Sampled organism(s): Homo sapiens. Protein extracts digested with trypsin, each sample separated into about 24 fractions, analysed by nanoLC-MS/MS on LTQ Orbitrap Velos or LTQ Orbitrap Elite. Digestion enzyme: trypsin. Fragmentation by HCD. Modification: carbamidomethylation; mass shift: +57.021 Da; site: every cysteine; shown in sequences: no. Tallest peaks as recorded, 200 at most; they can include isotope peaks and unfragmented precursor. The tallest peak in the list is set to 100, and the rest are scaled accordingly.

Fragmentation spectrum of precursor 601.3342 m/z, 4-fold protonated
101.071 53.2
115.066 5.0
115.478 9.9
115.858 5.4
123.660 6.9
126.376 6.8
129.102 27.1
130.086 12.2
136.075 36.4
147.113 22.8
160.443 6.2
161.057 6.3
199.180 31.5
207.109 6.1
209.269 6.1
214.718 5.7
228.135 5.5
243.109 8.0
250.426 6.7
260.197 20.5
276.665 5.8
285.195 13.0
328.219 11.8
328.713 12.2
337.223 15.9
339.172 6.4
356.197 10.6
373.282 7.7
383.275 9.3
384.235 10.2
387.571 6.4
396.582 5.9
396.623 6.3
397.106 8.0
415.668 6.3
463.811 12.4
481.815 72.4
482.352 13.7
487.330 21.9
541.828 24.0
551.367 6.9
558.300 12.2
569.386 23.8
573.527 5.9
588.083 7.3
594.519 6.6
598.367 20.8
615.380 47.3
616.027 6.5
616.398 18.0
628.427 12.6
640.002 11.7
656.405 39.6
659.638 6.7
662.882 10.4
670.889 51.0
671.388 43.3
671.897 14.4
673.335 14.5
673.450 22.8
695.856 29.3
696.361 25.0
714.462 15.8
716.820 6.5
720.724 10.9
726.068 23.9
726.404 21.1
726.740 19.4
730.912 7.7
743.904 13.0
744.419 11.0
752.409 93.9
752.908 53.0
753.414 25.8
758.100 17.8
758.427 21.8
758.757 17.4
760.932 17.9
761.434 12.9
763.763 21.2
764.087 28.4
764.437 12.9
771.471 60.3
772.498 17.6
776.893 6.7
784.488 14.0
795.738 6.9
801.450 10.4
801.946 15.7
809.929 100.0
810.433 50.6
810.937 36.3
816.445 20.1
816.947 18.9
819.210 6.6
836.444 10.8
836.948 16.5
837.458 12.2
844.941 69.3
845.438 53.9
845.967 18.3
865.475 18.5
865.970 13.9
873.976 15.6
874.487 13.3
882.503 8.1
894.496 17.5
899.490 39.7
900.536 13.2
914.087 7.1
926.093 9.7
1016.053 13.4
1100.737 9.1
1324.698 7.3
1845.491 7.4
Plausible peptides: {"LIRVSSQDYGRDLQGVQNLLK": "very strong, 99%"}
Modified residues: none | Elemental formula: C104H176N32O33 | Intensity explained: 63% | Bonds covered: 18 of 20 | Protein: Spectrin alpha chain, erythrocytic 1 (SPTA1, P02549) | Measured neutral mass: 2401.308 Da
Matched peaks: {"101.071": "immonium Q", "129.102": "y1-H2O", "130.086": "y1-NH3", "136.075": "immonium Y", "147.113": "y1", "199.180": "a2", "228.135": "VQ internal", "243.109": "QN internal", "260.197": "y2", "285.195": "b5^2+", "328.713": "b6^2+", "356.197": "QNL internal", "373.282": "y3", "383.275": "b3", "482.352": "b4", "487.330": "y4", "551.367": "b5-H2O", "569.386": "b5", "598.367": "y5-NH3", "615.380": "y5", "656.405": "b6", "670.889": "y12^2+", "671.388": "y12^2+ isotope", "695.856": "b12^2+", "696.361": "b12^2+ isotope", "714.462": "y6", "726.068": "y19^3+", "726.404": "y19^3+ isotope", "726.740": "y19^3+ 2nd isotope", "743.904": "y13-NH3^2+", "752.409": "b13^2+", "752.908": "b13^2+ isotope", "753.414": "b13^2+ 2nd isotope", "763.763": "y20^3+", "771.471": "y7", "801.450": "precursor^3+", "809.929": "y14^2+", "810.433": "y14^2+ isotope", "810.937": "y14^2+ 2nd isotope", "816.445": "b14^2+", "816.947": "b14^2+ isotope", "836.444": "b15-NH3^2+", "836.948": "b15-NH3^2+ isotope", "844.941": "b15^2+", "845.438": "b15^2+ isotope", "873.976": "y15^2+", "882.503": "y8-NH3", "899.490": "b8"}